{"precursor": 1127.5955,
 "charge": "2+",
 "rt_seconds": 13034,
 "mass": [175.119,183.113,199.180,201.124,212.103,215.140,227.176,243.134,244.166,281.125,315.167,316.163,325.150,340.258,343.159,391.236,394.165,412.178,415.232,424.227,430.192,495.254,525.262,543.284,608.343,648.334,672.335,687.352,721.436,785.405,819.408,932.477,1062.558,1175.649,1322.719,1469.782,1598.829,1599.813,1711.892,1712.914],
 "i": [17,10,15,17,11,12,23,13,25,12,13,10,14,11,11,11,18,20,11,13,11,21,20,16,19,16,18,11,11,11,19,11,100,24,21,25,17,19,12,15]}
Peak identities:
m/z 244.166: y2
m/z 391.236: y3
m/z 648.334: y5
m/z 1062.558: y9
m/z 1175.649: y10
m/z 1322.719: y11
m/z 1469.782: y12
m/z 1598.829: y13
m/z 1711.892: y14
m/z 343.159: b3
m/z 430.192: b4
m/z 543.284: b5
m/z 785.405: b7
m/z 932.477: b8
m/z 325.150: b3-H2O
m/z 412.178: b4-H2O
m/z 525.262: b5-H2O
m/z 201.124: a2
m/z 315.167: a3
m/z 199.180: LL-CO internal
m/z 215.140: LE-CO internal
m/z 227.176: LL internal
m/z 243.134: LE internal
m/z 316.163: PFA internal
m/z 415.232: PFAV internal
m/z 672.335: PFAVQE internal
First choice: EVNSLLEFFIPFAVQEFPK
Est. probability: 99%
Calculated monoisotopic mass: 2253.1722 Da
Precursor error: +1.9 ppm
Cleavages seen: 11 of 18
Observed mass: 2253.176 Da

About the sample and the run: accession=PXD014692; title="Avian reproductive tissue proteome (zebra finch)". Species sampled: Taeniopygia guttata. Gonads dounced in RIPA buffer, 150 µg protein run on NuPAGE gel, 4 molecular-weight fractions per sample, in-gel trypsin digestion, StageTip desalting; EASY-nLC 1200 C18 215-min gradient, Q Exactive HF Top20 DDA, MaxQuant LFQ. The sample: run type: fraction series; extract: RIPA buffer protein extract, SDS-PAGE in-gel tryptic digest. Cleaved with trypsin. Fragmented using HCD.